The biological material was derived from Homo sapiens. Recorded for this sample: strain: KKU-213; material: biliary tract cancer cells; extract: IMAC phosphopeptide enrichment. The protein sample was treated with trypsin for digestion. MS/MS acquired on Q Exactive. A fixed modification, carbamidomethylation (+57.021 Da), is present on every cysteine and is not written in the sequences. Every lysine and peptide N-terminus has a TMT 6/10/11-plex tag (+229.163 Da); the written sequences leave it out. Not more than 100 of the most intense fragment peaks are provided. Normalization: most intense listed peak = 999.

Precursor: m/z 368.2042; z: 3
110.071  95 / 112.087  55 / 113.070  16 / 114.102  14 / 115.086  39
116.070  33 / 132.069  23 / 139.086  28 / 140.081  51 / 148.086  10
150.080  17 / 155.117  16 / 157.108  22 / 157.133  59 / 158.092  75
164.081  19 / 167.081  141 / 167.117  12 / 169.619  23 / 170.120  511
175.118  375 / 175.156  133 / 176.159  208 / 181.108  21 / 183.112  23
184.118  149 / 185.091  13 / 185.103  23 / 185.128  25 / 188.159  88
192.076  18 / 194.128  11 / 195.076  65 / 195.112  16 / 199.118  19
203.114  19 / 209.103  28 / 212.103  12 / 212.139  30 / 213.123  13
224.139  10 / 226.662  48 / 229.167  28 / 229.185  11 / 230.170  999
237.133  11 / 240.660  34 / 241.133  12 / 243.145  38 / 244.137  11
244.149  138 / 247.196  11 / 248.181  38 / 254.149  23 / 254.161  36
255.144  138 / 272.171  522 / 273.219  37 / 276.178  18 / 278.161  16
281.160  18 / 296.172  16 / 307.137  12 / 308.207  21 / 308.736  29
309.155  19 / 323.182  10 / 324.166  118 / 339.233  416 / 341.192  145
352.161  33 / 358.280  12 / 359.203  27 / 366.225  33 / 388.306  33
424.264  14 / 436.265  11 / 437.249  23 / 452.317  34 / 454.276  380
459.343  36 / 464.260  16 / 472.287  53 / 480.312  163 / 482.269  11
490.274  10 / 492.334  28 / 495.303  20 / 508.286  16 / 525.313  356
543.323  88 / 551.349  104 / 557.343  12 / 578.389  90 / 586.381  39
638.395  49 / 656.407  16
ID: HIALS(ph)PR
Assignment confidence: more likely than not
Competing matches: HLALS(ph)PR (less likely)
I/L variants: identical fragment masses.
Neutral mass: 1101.591 Da
Peak identities for the leading candidate:
- immonium H, 110.071
- immonium R-NH3, 112.087
- y1-H2O, 157.108
- internal-IA-CO, 157.133
- y1-NH3, 158.092
- y1, 175.118
- b1++, 184.118
- internal-IA, 185.128
- intact tag, 230.170
- b2++, 240.660
- y2-H2O, 254.161
- y2-NH3, 255.144
- y2, 272.171
- b3++, 276.178
- a1, 339.233
- y3-H3PO4, 341.192
- a2, 452.317
- y4-H3PO4, 454.276
- b2, 480.312
- y5-H3PO4, 525.313
- b3, 551.349
- y6-H3PO4, 638.395